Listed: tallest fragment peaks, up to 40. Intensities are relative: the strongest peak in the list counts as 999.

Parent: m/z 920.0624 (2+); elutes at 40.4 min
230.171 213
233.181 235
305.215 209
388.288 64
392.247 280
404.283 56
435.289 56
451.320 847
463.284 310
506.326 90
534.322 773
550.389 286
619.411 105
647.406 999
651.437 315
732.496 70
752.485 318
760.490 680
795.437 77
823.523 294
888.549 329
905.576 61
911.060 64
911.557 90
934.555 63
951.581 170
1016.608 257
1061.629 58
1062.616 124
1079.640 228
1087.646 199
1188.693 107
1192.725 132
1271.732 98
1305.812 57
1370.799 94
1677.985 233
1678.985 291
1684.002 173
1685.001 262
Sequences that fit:
1. (tmtpro)-SAALIQQATTVK(tmtpro) | 0.99
Elemental formula: C69[13C]14H145N17[15N]4O24
Monoisotopic mass: 1838.1122 Da
Mass error: -1.1 ppm
Share of listed intensity explained: 82%
Backbone bonds with an ion: 11 of 11
Source protein: Large ribosomal subunit protein uL6 (RPL9, P32969)
Protein positions: 157-168
Peptide ends: one end was not made by the enzyme
Assigned peaks:
230.171 213 none
233.181 235 none
305.215 209 tag ion
388.288 64 none
392.247 280 b1
404.283 56 none
435.289 56 a2
451.320 847 y1
463.284 310 b2
506.326 90 a3
534.322 773 b3
550.389 286 y2
619.411 105 a4
647.406 999 b4
651.437 315 y3
732.496 70 a5
752.485 318 y4
760.490 680 b5
795.437 77 none
823.523 294 y5
888.549 329 b6
905.576 61 none
911.060 64 p-H2O^2
911.557 90 p-NH3^2
934.555 63 y6-NH3
951.581 170 y6
1016.608 257 b7
1061.629 58 y7-H2O
1062.616 124 y7-NH3
1079.640 228 y7
1087.646 199 b8
1188.693 107 b9
1192.725 132 y8
1271.732 98 b10-H2O
1305.812 57 y9
1370.799 94 b11-H2O
1677.985 233 none
1678.985 291 none
1684.002 173 none
1685.001 262 none

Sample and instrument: Biological source: Homo sapiens. Cells heated 3 min at 8 temperatures (41–63 °C), freeze-thaw lysis, soluble fraction digested with Lys-C/trypsin, TMTpro 16-plex labeled (two cell lines per set), HiRIEF fractionation (pI 3-10), nanoLC C18 on Q Exactive HF, DDA top5 HCD. The protease used was trypsin. Spectra from Q Exactive HF, fragmentation method HCD.